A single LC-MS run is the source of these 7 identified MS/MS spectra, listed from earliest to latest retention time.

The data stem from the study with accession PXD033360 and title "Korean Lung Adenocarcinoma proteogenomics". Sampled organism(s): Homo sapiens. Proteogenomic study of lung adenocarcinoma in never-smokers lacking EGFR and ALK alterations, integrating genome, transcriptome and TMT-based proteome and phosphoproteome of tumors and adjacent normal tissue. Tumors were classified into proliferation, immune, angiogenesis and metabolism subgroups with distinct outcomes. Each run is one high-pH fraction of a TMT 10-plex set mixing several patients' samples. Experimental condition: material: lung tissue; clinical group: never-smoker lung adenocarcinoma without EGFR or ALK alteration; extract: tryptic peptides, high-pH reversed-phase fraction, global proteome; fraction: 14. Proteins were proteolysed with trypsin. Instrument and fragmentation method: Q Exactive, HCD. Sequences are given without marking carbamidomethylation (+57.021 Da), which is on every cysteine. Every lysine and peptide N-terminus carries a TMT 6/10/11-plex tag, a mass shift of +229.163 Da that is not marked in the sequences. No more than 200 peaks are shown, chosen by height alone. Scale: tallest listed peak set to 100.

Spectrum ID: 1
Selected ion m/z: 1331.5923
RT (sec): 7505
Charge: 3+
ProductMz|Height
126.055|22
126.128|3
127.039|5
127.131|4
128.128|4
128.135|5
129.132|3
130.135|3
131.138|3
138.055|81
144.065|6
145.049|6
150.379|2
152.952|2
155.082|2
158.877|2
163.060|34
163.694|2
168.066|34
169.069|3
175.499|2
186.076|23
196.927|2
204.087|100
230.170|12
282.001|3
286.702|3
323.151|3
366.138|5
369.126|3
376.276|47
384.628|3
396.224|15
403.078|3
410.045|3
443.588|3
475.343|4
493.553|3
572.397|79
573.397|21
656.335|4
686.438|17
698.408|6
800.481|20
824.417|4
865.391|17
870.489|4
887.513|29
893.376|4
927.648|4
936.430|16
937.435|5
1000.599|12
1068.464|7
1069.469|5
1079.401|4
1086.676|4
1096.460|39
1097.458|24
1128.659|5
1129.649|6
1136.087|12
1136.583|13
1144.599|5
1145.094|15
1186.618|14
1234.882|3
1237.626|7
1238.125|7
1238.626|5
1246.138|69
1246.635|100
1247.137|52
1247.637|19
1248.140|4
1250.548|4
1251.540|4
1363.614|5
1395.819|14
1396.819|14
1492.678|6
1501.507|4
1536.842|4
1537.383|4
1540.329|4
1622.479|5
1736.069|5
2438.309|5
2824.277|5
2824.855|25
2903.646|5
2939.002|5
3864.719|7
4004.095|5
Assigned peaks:
376.276	y1 +K
475.343	y2 +V
572.397	y3 +P
286.702	y3^2
686.438	y4 +N
800.481	y5 +N
887.513	y6 +S
1000.599	y7 +L
1128.659	y8 +Q
1395.819	y11 +PGL
698.408	y11^2
893.376	b6
870.489	y6-NH3
865.391	a6
138.055	HexNAc fragment oxonium
144.065	HexNAc fragment oxonium
168.066	HexNAc-2H2O oxonium
186.076	HexNAc-H2O oxonium
204.087	HexNAc oxonium
366.138	HexHexNAc oxonium
1144.599	Y0^2
1246.138	Y1^2
155.082	PG internal
396.224	PGLQ internal
230.170	tag ion
126.128	reporter
127.131	reporter
128.128	reporter
128.135	reporter
129.132	reporter
130.135	reporter
131.138	reporter
169.069	HexNAc-2H2O oxonium isotope
573.397	y3 isotope
1145.094	Y0^2 isotope
1246.635	Y1^2 isotope
1247.137	Y1^2 2nd isotope
1247.637	Y1^2 3rd isotope
1396.819	y11 isotope
Plausible peptides:
1) N[+1702.5813]CSAACPGLQLSNNPVK with an M+2 precursor | 0.90
Matched intensity: 69% | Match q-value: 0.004 | Protein match: Integrin beta-2 (ITGB2, P05107) | Measured neutral mass: 3991.755 Da (M+2 peak)

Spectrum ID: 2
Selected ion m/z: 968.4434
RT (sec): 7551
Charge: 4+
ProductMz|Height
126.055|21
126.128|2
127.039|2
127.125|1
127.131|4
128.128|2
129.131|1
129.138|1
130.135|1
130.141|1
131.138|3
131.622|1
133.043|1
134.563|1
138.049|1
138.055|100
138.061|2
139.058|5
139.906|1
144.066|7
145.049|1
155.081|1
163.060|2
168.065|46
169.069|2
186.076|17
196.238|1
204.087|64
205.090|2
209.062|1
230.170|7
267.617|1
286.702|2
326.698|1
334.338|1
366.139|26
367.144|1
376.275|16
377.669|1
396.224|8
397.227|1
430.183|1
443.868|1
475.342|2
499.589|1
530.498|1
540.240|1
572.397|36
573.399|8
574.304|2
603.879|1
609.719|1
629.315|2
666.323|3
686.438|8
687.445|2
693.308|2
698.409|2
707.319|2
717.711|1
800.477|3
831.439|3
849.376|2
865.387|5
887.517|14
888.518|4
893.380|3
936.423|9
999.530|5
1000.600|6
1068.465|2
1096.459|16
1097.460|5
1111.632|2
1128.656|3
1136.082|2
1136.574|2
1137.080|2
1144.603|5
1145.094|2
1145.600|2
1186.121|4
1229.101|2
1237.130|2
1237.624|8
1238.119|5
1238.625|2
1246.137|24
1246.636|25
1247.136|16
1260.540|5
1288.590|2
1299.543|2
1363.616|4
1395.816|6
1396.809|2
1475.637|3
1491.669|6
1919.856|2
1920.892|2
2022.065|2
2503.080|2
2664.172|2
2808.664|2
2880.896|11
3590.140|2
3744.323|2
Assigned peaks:
376.275	y1 +K
475.342	y2 +V
572.397	y3 +P
286.702	y3^2
686.438	y4 +N
800.477	y5 +N
887.517	y6 +S
1000.600	y7 +L
1128.656	y8 +Q
1395.816	y11 +PGL
698.409	y11^2
893.380	b6
1288.590	b10
1111.632	y8-NH3
865.387	a6
138.055	HexNAc fragment oxonium
144.066	HexNAc fragment oxonium
168.065	HexNAc-2H2O oxonium
186.076	HexNAc-H2O oxonium
204.087	HexNAc oxonium
366.139	HexHexNAc oxonium
1144.603	Y0^2
1246.137	Y1^2
155.081	PG internal
396.224	PGLQ internal
133.043	Imm-C(cam)
230.170	tag ion
126.128	reporter
127.125	reporter
127.131	reporter
128.128	reporter
129.131	reporter
129.138	reporter
130.135	reporter
130.141	reporter
131.138	reporter
139.058	HexNAc fragment oxonium isotope
169.069	HexNAc-2H2O oxonium isotope
205.090	HexNAc oxonium isotope
367.144	HexHexNAc oxonium isotope
397.227	PGLQ internal isotope
573.399	y3 isotope
687.445	y4 isotope
888.518	y6 isotope
1246.636	Y1^2 isotope
1247.136	Y1^2 2nd isotope
1396.809	y11 isotope
Plausible peptides:
1) N[+1581.5551]CSAACPGLQLSNNPVK with an M+1 precursor | 0.90
Matched intensity: 74% | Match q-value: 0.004 | Protein match: Integrin beta-2 (ITGB2, P05107) | Measured neutral mass: 3869.744 Da (M+1 peak)

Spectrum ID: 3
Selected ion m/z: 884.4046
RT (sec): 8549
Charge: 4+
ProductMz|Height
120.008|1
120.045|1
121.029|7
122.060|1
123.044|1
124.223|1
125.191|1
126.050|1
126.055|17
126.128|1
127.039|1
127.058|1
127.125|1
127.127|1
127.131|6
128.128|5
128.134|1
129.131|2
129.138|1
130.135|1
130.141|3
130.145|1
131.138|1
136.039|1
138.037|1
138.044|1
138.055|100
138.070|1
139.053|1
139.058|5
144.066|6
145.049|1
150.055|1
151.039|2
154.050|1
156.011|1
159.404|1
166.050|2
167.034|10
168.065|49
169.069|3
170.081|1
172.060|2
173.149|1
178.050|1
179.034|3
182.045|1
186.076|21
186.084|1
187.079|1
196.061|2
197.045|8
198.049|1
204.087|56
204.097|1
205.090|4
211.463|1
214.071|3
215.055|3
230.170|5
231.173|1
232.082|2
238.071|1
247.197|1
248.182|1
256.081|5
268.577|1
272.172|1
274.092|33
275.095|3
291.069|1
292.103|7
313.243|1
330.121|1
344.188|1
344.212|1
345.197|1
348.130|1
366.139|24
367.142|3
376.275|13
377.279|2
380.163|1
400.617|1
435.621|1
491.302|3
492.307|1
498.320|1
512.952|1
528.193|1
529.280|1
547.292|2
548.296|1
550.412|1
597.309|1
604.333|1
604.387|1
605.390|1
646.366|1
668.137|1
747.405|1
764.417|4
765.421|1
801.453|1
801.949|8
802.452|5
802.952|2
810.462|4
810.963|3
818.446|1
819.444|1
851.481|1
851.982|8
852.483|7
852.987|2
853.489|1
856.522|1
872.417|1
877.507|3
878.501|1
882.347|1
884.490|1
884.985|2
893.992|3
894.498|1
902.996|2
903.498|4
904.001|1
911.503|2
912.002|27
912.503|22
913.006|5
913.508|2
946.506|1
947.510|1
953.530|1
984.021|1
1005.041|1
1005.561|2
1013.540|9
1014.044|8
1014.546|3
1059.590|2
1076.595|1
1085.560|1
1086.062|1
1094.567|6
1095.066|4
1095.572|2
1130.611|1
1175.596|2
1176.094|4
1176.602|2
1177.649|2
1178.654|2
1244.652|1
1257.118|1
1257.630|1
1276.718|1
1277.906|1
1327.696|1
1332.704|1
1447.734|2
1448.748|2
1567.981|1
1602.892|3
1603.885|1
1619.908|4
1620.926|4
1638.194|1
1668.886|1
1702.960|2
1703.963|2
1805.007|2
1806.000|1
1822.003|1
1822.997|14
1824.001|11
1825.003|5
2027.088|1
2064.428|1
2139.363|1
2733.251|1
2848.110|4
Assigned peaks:
376.275	y1 +K
491.302	y2 +D
764.417	y4 +CI
877.507	y5 +I
1005.561	y6 +Q
1177.649	y8 +TA
138.055	HexNAc fragment oxonium
144.066	HexNAc fragment oxonium
168.065	HexNAc-2H2O oxonium
186.076	HexNAc-H2O oxonium
204.087	HexNAc oxonium
274.092	NeuAc-H2O oxonium
292.103	NeuAc oxonium
366.139	HexHexNAc oxonium
810.462	Y0^2
912.002	Y1^2
1013.540	Y2^2
1094.567	Y3^2
1175.596	Y4^2
1619.908	Y0
1822.997	Y1
230.170	tag ion
126.128	reporter
127.125	reporter
127.127	reporter
127.131	reporter
128.128	reporter
128.134	reporter
129.131	reporter
129.138	reporter
130.135	reporter
130.141	reporter
130.145	reporter
131.138	reporter
139.058	HexNAc fragment oxonium isotope
169.069	HexNAc-2H2O oxonium isotope
187.079	HexNAc-H2O oxonium isotope
205.090	HexNAc oxonium isotope
231.173	tag ion isotope
275.095	NeuAc-H2O oxonium isotope
367.142	HexHexNAc oxonium isotope
377.279	y1 isotope
492.307	y2 isotope
765.421	y4 isotope
810.963	Y0^2 isotope
912.503	Y1^2 isotope
913.006	Y1^2 2nd isotope
913.508	Y1^2 3rd isotope
1014.044	Y2^2 isotope
1014.546	Y2^2 2nd isotope
1095.066	Y3^2 isotope
1095.572	Y3^2 2nd isotope
1176.094	Y4^2 isotope
1176.602	Y4^2 2nd isotope
1178.654	y8 isotope
1824.001	Y1 isotope
1825.003	Y1 2nd isotope
Plausible peptides:
1) N[+1913.6770]VTAQICIDK with an M+1 precursor | 0.90
Matched intensity: 73% | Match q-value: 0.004 | Protein match: Collagen alpha-1(VI) chain (COL6A1, P12109) | Measured neutral mass: 3533.589 Da (M+1 peak)

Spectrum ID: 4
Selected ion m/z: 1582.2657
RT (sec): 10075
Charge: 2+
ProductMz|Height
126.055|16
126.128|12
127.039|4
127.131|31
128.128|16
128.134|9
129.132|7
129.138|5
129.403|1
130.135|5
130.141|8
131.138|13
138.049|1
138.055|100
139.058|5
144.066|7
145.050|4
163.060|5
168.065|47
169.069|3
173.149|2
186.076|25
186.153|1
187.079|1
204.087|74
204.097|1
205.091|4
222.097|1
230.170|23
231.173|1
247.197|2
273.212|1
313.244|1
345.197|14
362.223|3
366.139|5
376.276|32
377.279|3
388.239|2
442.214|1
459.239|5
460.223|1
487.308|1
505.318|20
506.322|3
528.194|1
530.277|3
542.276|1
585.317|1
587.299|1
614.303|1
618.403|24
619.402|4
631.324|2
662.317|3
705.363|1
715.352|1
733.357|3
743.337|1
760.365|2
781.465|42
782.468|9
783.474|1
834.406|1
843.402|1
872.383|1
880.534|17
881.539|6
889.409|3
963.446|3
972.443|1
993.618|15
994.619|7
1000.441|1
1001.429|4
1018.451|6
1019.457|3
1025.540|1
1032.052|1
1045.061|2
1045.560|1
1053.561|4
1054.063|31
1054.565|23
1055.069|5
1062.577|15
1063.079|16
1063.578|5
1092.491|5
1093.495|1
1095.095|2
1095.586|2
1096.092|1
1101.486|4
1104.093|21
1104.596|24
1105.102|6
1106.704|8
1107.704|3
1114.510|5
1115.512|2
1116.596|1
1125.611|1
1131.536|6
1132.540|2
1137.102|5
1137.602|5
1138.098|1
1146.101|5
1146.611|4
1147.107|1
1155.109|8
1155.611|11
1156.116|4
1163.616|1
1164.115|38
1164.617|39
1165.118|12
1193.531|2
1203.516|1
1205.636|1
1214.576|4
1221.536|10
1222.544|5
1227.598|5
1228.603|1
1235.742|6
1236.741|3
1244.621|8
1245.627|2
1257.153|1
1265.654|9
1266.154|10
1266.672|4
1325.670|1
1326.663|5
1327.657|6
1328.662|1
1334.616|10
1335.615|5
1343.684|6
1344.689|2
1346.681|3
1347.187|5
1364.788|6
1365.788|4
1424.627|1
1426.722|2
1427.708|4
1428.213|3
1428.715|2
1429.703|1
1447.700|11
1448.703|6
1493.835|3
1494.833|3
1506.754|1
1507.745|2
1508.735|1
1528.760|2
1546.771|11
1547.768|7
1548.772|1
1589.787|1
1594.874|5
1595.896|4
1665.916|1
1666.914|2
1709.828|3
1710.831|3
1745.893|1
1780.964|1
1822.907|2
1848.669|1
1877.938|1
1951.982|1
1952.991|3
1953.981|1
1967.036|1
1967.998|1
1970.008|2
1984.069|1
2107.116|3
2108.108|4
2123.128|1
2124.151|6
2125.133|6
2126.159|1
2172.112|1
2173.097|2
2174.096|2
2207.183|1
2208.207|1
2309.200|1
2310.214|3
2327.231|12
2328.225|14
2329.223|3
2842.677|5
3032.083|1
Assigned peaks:
376.276	y1 +K
505.318	y2 +E
618.403	y3 +L
781.465	y4 +Y
880.534	y5 +V
993.618	y6 +L
1106.704	y7 +I
1235.742	y8 +E
1364.788	y9 +E
1493.835	y10 +E
1594.874	y11 +T
1665.916	y12 +A
345.197	b1 +D
459.239	b2 +N
530.277	b3 +A
631.324	b4 +T
760.365	b5 +E
889.409	b6 +E
1018.451	b7 +E
1131.536	b8 +I
1244.621	b9 +L
1343.684	b10 +V
1506.754	b11 +Y
487.308	y2-H2O
442.214	b2-NH3
614.303	b4-NH3
872.383	b6-NH3
1000.441	b7-H2O
1001.429	b7-NH3
1114.510	b8-NH3
1227.598	b9-NH3
1326.663	b10-NH3
138.055	HexNAc fragment oxonium
144.066	HexNAc fragment oxonium
168.065	HexNAc-2H2O oxonium
186.076	HexNAc-H2O oxonium
204.087	HexNAc oxonium
366.139	HexHexNAc oxonium
528.194	Hex2HexNAc oxonium
1062.577	Y0^2
1164.115	Y1^2
1265.654	Y2^2
1346.681	Y3^2
1427.708	Y4^2
2124.151	Y0
2327.231	Y1
230.170	tag ion
126.128	reporter
127.131	reporter
128.128	reporter
128.134	reporter
129.132	reporter
129.138	reporter
130.135	reporter
130.141	reporter
131.138	reporter
139.058	HexNAc fragment oxonium isotope
169.069	HexNAc-2H2O oxonium isotope
187.079	HexNAc-H2O oxonium isotope
205.091	HexNAc oxonium isotope
231.173	tag ion isotope
377.279	y1 isotope
506.322	y2 isotope
619.402	y3 isotope
782.468	y4 isotope
783.474	y4 2nd isotope
881.539	y5 isotope
994.619	y6 isotope
1019.457	b7 isotope
1063.079	Y0^2 isotope
1063.578	Y0^2 2nd isotope
1107.704	y7 isotope
1115.512	b8-NH3 isotope
1132.540	b8 isotope
1164.617	Y1^2 isotope
1165.118	Y1^2 2nd isotope
1228.603	b9-NH3 isotope
1236.741	y8 isotope
1245.627	b9 isotope
1266.154	Y2^2 isotope
1327.657	b10-NH3 isotope
1328.662	b10-NH3 2nd isotope
1344.689	b10 isotope
1347.187	Y3^2 isotope
1365.788	y9 isotope
1428.213	Y4^2 isotope
1428.715	Y4^2 2nd isotope
1494.833	y10 isotope
2328.225	Y1 isotope
2329.223	Y1 2nd isotope
Plausible peptides:
1) DNATEEEILVYLEK carrying about 1038 Da of N-glycan of unsettled composition, taking the precursor as the M+1 isotope peak | 0.90
Measured neutral mass: 3162.517 Da

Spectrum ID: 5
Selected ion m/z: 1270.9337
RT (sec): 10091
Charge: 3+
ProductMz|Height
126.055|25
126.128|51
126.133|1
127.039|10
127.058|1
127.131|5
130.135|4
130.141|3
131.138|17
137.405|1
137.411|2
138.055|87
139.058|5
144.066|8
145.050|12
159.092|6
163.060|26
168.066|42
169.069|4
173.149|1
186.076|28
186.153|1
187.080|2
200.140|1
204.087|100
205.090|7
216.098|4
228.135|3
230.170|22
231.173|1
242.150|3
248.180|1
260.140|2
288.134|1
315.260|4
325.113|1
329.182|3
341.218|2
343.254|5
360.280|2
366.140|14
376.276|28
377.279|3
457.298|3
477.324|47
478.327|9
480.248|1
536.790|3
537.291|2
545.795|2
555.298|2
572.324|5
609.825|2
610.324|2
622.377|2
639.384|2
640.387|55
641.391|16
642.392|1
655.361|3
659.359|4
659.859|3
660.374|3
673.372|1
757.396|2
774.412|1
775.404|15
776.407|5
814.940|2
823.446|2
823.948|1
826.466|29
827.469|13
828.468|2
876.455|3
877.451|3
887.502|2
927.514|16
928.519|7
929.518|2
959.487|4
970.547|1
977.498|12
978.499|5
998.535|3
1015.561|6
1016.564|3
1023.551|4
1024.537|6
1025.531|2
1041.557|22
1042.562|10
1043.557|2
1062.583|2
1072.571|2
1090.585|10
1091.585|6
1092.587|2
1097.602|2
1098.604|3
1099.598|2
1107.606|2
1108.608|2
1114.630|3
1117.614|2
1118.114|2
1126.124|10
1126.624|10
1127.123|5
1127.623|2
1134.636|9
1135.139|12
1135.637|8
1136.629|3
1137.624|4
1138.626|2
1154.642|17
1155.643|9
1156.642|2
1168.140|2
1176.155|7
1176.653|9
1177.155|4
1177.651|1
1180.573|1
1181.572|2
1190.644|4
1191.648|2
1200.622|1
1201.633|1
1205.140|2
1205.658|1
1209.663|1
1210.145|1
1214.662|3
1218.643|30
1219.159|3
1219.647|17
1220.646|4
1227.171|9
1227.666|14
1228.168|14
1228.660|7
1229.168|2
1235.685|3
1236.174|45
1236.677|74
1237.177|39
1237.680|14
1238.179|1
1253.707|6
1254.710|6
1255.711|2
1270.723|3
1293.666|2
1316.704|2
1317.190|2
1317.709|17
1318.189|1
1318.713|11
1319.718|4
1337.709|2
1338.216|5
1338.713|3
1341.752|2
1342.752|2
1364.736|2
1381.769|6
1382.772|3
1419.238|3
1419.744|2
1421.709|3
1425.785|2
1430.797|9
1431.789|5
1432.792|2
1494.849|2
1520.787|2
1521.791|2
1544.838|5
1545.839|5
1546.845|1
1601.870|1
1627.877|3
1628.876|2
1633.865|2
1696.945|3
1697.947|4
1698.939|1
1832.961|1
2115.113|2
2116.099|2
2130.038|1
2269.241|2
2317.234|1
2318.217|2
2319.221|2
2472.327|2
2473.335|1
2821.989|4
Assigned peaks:
376.276	y1 +K
477.324	y2 +T
640.387	y3 +Y
826.466	y4 +W
927.514	y5 +T
1041.557	y6 +N
1154.642	y7 +L
1253.707	y8 +V
1381.769	y9 +Q
1494.849	y10 +L
1696.945	y12 +TT
343.254	b1 +L
457.298	b2 +N
572.324	b3 +D
887.502	b6 +TTL
1015.561	b7 +Q
1114.630	b8 +V
1341.752	b10 +LN
622.377	y3-H2O
1023.551	y6-H2O
1024.537	y6-NH3
1137.624	y7-NH3
1364.736	y9-NH3
555.298	b3-NH3
655.361	b4-H2O
757.396	b5-NH3
998.535	b7-NH3
1097.602	b8-NH3
1425.785	b11-NH3
315.260	a1
138.055	HexNAc fragment oxonium
144.066	HexNAc fragment oxonium
168.066	HexNAc-2H2O oxonium
186.076	HexNAc-H2O oxonium
204.087	HexNAc oxonium
366.140	HexHexNAc oxonium
1134.636	Y0^2
1236.174	Y1^2
1337.709	Y2^2
200.140	QV-CO internal
216.098	NT internal
228.135	QV internal
242.150	LQ internal
260.140	TW-CO internal
288.134	TW internal
329.182	LNT internal
341.218	LQV internal
159.092	Imm-W
230.170	tag ion
126.128	reporter
126.133	reporter
127.131	reporter
130.135	reporter
130.141	reporter
131.138	reporter
139.058	HexNAc fragment oxonium isotope
169.069	HexNAc-2H2O oxonium isotope
187.080	HexNAc-H2O oxonium isotope
205.090	HexNAc oxonium isotope
231.173	tag ion isotope
377.279	y1 isotope
478.327	y2 isotope
641.391	y3 isotope
642.392	y3 2nd isotope
827.469	y4 isotope
828.468	y4 2nd isotope
928.519	y5 isotope
929.518	y5 2nd isotope
1016.564	b7 isotope
1042.562	y6 isotope
1043.557	y6 2nd isotope
1098.604	b8-NH3 isotope
1099.598	b8-NH3 2nd isotope
1135.139	Y0^2 isotope
1135.637	Y0^2 2nd isotope
1138.626	y7-NH3 isotope
1155.643	y7 isotope
1156.642	y7 2nd isotope
1236.677	Y1^2 isotope
1237.177	Y1^2 2nd isotope
1237.680	Y1^2 3rd isotope
1254.710	y8 isotope
1255.711	y8 2nd isotope
1338.216	Y2^2 isotope
1338.713	Y2^2 2nd isotope
1342.752	b10 isotope
1382.772	y9 isotope
1697.947	y12 isotope
1698.939	y12 2nd isotope
Plausible peptides:
1) LN[+1540.5285]DTTLQVLNTWYTK with an M+2 precursor | 0.90
Matched intensity: 68% | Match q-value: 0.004 | Protein match: Olfactomedin-4 (OLFM4, Q6UX06) | Measured neutral mass: 3809.779 Da (M+2 peak)

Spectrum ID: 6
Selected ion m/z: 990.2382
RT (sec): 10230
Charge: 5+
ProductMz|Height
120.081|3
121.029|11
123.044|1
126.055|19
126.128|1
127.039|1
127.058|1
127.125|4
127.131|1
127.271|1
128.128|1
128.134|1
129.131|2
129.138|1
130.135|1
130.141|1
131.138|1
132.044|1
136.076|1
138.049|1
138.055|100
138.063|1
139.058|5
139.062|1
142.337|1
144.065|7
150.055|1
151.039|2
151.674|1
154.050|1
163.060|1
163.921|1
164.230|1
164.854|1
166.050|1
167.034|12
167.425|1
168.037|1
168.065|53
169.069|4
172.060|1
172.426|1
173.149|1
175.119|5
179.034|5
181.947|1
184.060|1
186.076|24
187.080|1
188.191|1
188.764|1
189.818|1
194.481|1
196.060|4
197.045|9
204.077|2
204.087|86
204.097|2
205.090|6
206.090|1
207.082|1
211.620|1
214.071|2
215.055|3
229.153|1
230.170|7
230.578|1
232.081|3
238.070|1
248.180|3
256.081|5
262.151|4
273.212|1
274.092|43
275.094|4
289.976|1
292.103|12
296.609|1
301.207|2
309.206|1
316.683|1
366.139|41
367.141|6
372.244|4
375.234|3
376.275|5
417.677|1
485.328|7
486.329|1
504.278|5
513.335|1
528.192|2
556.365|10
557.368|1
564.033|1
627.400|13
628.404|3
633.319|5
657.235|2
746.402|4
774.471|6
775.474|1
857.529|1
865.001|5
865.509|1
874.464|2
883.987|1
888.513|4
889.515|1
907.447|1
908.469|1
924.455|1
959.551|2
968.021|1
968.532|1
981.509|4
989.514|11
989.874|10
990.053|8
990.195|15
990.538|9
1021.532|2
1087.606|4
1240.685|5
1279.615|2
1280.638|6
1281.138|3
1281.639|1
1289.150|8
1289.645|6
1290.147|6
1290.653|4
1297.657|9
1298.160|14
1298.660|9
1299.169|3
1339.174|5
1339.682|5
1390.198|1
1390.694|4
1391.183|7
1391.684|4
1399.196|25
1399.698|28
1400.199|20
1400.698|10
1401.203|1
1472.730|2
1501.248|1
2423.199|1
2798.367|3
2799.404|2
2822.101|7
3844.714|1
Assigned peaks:
175.119	y1 +R
262.151	y2 +S
375.234	y3 +I
504.278	y4 +E
633.319	y5 +E
746.402	y6 +L
874.464	y7 +Q
1021.532	y8 +F
1279.615	y11 +GSN
301.207	b1 +A
372.244	b2 +A
485.328	b3 +L
556.365	b4 +A
627.400	b5 +A
774.471	b6 +F
888.513	b7 +N
959.551	b8 +A
1087.606	b9 +Q
138.055	HexNAc fragment oxonium
144.065	HexNAc fragment oxonium
168.065	HexNAc-2H2O oxonium
186.076	HexNAc-H2O oxonium
204.087	HexNAc oxonium
366.139	HexHexNAc oxonium
528.192	Hex2HexNAc oxonium
1297.657	Y0^2
1399.196	Y1^2
120.081	Imm-F
230.170	tag ion
126.128	reporter
127.125	reporter
127.131	reporter
128.128	reporter
128.134	reporter
129.131	reporter
129.138	reporter
130.135	reporter
130.141	reporter
131.138	reporter
139.058	HexNAc fragment oxonium isotope
169.069	HexNAc-2H2O oxonium isotope
187.080	HexNAc-H2O oxonium isotope
205.090	HexNAc oxonium isotope
367.141	HexHexNAc oxonium isotope
486.329	b3 isotope
557.368	b4 isotope
628.404	b5 isotope
775.474	b6 isotope
889.515	b7 isotope
1298.160	Y0^2 isotope
1298.660	Y0^2 2nd isotope
1299.169	Y0^2 3rd isotope
1399.698	Y1^2 isotope
1400.199	Y1^2 2nd isotope
1400.698	Y1^2 3rd isotope
Plausible peptides:
1) AALAAFNAQNNGSNFQLEEISR carrying about 2353 Da of N-glycan of unsettled composition | 0.90
Measured neutral mass: 4946.155 Da

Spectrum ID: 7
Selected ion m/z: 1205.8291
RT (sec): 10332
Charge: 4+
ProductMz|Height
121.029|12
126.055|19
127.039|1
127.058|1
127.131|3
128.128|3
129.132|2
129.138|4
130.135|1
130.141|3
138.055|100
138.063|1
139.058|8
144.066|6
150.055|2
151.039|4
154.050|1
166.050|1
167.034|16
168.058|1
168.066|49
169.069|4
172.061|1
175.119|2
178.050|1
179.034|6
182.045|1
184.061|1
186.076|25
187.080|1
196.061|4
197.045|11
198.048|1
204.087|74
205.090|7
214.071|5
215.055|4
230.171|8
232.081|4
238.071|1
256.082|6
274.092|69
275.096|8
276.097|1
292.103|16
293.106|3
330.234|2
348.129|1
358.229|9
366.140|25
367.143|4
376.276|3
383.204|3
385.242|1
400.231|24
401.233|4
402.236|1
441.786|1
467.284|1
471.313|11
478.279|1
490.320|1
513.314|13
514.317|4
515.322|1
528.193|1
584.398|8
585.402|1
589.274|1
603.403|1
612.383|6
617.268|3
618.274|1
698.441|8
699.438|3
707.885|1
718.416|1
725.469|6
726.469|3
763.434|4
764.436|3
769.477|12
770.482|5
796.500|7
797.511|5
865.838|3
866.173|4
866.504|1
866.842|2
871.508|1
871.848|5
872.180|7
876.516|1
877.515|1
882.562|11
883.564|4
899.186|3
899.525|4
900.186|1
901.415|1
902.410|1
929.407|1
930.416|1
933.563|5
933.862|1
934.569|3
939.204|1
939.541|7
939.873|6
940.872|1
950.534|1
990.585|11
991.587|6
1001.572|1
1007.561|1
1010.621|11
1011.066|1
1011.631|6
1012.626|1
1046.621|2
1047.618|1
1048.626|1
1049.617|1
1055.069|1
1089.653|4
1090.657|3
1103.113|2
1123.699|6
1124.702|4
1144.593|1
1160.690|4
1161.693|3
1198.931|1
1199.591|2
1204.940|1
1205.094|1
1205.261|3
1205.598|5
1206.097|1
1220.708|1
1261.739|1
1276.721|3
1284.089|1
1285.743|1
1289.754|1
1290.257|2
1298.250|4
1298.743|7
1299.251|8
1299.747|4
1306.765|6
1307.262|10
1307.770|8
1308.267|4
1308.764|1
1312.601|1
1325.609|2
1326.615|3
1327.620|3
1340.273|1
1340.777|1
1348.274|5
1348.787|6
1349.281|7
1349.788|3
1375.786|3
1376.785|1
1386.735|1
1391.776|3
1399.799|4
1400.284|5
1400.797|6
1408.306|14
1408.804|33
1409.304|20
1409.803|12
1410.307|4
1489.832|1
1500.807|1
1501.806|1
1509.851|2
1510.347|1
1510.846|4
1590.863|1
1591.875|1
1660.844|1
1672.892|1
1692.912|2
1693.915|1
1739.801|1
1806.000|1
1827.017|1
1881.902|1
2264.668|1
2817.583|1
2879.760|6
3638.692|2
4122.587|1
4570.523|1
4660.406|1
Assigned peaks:
175.119	y1 +R
400.231	y4 +PAG
513.314	y5 +L
612.383	y6 +V
725.469	y7 +L
796.500	y8 +A
933.563	y9 +H
990.585	y10 +G
1089.653	y11 +V
1160.690	y12 +A
1261.739	y13 +T
1375.786	y14 +N
1489.832	y15 +N
358.229	b1 +Q
471.313	b2 +L
584.398	b3 +I
698.441	b4 +N
769.477	b5 +A
882.562	b6 +L
1010.621	b7 +Q
1123.699	b8 +I
383.204	y4-NH3
1827.017	y18-NH3
330.234	a1
138.055	HexNAc fragment oxonium
144.066	HexNAc fragment oxonium
168.066	HexNAc-2H2O oxonium
186.076	HexNAc-H2O oxonium
204.087	HexNAc oxonium
274.092	NeuAc-H2O oxonium
292.103	NeuAc oxonium
366.140	HexHexNAc oxonium
528.193	Hex2HexNAc oxonium
871.508	Y0^3
939.204	Y1^3
1306.765	Y0^2
1408.306	Y1^2
1509.851	Y2^2
230.171	tag ion
127.131	reporter
128.128	reporter
129.132	reporter
129.138	reporter
130.135	reporter
130.141	reporter
139.058	HexNAc fragment oxonium isotope
169.069	HexNAc-2H2O oxonium isotope
187.080	HexNAc-H2O oxonium isotope
205.090	HexNAc oxonium isotope
275.096	NeuAc-H2O oxonium isotope
276.097	NeuAc-H2O oxonium 2nd isotope
293.106	NeuAc oxonium isotope
367.143	HexHexNAc oxonium isotope
401.233	y4 isotope
402.236	y4 2nd isotope
514.317	y5 isotope
515.322	y5 2nd isotope
585.402	b3 isotope
699.438	b4 isotope
726.469	y7 isotope
770.482	b5 isotope
797.511	y8 isotope
883.564	b6 isotope
934.569	y9 isotope
991.587	y10 isotope
1011.631	b7 isotope
1012.626	b7 2nd isotope
1090.657	y11 isotope
1124.702	b8 isotope
1161.693	y12 isotope
1307.262	Y0^2 isotope
1307.770	Y0^2 2nd isotope
1308.267	Y0^2 3rd isotope
1376.785	y14 isotope
1408.804	Y1^2 isotope
1409.304	Y1^2 2nd isotope
1409.803	Y1^2 3rd isotope
1510.347	Y2^2 isotope
Plausible peptides:
1) QLINALQINNTAVGHALVLPAGR with an N-glycan of about 2206 Da, composition not settled, taking the precursor as the M+2 isotope peak | 0.90
Measured neutral mass: 4819.287 Da